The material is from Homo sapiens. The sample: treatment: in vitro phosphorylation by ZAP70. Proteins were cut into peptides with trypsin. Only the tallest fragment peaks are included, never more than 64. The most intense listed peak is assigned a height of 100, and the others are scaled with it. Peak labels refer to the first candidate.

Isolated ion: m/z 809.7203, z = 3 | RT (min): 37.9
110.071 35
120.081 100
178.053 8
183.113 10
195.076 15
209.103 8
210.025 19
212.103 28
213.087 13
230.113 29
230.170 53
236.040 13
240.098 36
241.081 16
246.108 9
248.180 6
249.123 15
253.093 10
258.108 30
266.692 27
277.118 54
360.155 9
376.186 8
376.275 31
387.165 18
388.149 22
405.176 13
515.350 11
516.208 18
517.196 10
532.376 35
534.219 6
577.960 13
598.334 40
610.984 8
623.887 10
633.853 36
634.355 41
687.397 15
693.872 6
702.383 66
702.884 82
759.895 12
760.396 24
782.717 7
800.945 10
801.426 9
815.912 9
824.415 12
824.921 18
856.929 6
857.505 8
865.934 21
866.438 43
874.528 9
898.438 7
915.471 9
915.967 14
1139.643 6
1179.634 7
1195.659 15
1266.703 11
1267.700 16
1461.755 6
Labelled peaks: 110.071 imm. H, 120.081 imm. F, 209.103 internal HA, 230.113 a2, 230.170 whole tag, 240.098 b2-H2O, 241.081 b2-NH3, 249.123 internal EF-CO, 253.093 internal DH, 258.108 b2, 266.692 y2++, 277.118 internal EF, 376.186 internal FEV, 376.275 y1, 387.165 b3-H2O, 388.149 b3-NH3, 405.176 b3, 515.350 y2-NH3, 516.208 b4-H2O, 517.196 b4-NH3, 532.376 y2, 534.219 b4, 598.334 y9++, 633.853 y10++, 634.355 y10++ isotope, 687.397 y4-NH3, 693.872 y11-NH3++, 702.383 y11++, 702.884 y11++ isotope, 759.895 y12++, 824.415 y13++, 824.921 y13++ isotope, 857.505 y6-NH3, 874.528 y6, 1195.659 y9, 1266.703 y10, 1267.700 y10 isotope
Top candidate: QEFEVM(+15.99)EDHAGTYGLGDRK(+229.16), 0.99
Mods: oxidation on M6 and a TMT 6/10/11-plex tag on K19
Chemical formula: C101[13C]4H160N27[15N]O36S
Theoretical neutral mass: 2426.1375 Da
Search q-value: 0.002
From protein: Microtubule-associated protein tau (MAPT, P10636)
Position in protein: 6-24
Taxon: Homo sapiens
Order taken from the database: Q1-E2, V5-M6, G11-Y13, G14-D17